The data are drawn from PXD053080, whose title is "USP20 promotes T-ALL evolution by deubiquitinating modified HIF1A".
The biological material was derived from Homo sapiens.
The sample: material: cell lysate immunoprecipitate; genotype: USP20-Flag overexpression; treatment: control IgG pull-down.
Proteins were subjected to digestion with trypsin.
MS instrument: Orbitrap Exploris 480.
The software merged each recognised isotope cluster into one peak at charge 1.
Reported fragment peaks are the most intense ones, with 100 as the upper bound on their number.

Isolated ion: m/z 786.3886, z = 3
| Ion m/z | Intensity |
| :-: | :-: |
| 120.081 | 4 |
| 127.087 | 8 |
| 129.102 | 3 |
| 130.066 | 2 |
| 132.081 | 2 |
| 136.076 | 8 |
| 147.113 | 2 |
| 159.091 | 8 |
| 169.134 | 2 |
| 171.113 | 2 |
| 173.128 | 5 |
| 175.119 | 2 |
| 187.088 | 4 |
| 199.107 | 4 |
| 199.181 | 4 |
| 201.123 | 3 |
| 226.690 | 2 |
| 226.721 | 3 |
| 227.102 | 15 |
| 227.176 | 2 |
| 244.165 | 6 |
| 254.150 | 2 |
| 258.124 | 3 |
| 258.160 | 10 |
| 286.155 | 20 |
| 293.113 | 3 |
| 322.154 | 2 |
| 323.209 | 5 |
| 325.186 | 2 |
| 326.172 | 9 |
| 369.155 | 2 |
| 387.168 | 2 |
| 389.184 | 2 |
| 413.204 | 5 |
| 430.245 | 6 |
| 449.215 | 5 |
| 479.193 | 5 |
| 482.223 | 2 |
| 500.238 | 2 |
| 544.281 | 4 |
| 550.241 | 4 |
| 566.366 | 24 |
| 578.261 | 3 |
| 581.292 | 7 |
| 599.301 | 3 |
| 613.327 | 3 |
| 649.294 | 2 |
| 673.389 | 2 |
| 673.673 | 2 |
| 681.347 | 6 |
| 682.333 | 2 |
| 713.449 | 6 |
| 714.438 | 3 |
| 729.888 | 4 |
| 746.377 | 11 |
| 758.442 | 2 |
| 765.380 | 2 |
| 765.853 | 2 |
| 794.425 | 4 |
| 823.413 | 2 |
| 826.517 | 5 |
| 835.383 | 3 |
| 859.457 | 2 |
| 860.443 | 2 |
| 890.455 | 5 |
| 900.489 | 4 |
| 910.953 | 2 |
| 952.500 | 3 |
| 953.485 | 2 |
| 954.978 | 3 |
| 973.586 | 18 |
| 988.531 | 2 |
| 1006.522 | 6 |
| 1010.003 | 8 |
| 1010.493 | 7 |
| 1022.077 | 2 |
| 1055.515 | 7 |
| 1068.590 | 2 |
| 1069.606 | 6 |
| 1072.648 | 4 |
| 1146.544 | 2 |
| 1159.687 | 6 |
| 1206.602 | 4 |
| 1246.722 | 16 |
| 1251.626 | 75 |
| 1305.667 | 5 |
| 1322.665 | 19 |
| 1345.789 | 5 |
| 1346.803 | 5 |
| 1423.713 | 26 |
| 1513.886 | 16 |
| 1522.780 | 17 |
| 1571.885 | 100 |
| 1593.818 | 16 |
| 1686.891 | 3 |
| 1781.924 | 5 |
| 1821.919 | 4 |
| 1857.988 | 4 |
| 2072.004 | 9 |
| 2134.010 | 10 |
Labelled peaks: 136.076 Imm-Y; 159.091 Imm-W; 175.119 y1; 258.160 a2; 286.155 b2; 369.155 internal EWA-H2O; 387.168 internal EWA; 430.245 y4; 449.215 b3; 479.193 internal WYE; 544.281 y5; 578.261 b4; 681.347 y6; 794.425 y7; 835.383 b6; 890.455 y17++; 952.500 y9; 954.978 y18++; 1055.515 y10; 1251.626 y12; 1322.665 y13; 1423.713 y14; 1522.780 y15; 1593.818 y16; 2072.004 y19
Proposed sequence: VWYEWAVTAPVCSAIHNPTGR
ID confidence: 0.99
Not ruled out: none in contention
PTMs: none
Elemental formula: C108H157N29O29S
Calculated mass: 2356.1423 Da
Precursor error: +0.7 ppm
Share of listed intensity explained: 38%
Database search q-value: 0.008
Protein: Protein arginine N-methyltransferase 5 (PRMT5, O14744)
Position in protein: 611-631
Protein's organism: Homo sapiens
Precursor neutral mass: 2356.144 Da
Residues whose order the peaks leave open: V1-W2, P10-V11, S13-A14, P18-G20